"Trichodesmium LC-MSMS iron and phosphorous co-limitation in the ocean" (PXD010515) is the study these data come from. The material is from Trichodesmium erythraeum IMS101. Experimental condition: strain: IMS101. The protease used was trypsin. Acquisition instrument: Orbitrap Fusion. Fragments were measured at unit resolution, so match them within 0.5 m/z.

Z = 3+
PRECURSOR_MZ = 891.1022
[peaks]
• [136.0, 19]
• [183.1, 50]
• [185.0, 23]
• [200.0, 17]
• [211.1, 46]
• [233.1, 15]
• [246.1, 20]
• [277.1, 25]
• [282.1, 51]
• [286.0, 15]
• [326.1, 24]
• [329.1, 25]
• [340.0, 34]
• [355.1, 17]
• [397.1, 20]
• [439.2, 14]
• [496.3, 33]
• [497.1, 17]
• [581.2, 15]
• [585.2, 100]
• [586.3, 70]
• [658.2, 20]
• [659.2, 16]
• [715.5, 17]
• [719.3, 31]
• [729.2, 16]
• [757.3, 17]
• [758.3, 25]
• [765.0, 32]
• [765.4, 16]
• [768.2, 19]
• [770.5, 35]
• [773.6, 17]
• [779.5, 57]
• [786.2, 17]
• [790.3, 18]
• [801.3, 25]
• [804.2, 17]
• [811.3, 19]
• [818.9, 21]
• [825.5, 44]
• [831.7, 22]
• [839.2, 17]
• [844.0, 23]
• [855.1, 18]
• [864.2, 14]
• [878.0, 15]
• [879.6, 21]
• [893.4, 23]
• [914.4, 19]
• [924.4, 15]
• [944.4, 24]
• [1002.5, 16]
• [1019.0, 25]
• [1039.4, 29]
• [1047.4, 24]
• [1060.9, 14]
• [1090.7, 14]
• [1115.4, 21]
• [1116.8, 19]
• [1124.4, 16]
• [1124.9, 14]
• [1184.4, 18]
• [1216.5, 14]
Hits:
* VDPLAVDYVEC[Carbamidomethyl]HGTGTSLGDPLEVK, probability 0.90
Formula: C116H183N29O41S | Theoretical neutral mass: 2670.2847 Da | Share of listed intensity explained: 19% | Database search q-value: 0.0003 | Measured neutral mass: 2670.285 Da | Order not fixed by the main ion series: V1-L4, D7-E10, C11-G13, T14-L18, G19-D20, P21-E23, V24-K25
Ions assigned: y2+ +VK = 246.1; y5+ +PLE = 585.2; y7+ +GD = 757.3; y12+ = 1216.5; y15++ +C[Carbamidomethyl]HG = 786.2; y19++ = 1039.4; y21++ +AV = 1124.4; b5+ = 496.3; b13-H2O++ = 719.3; imm(Y) = 136.0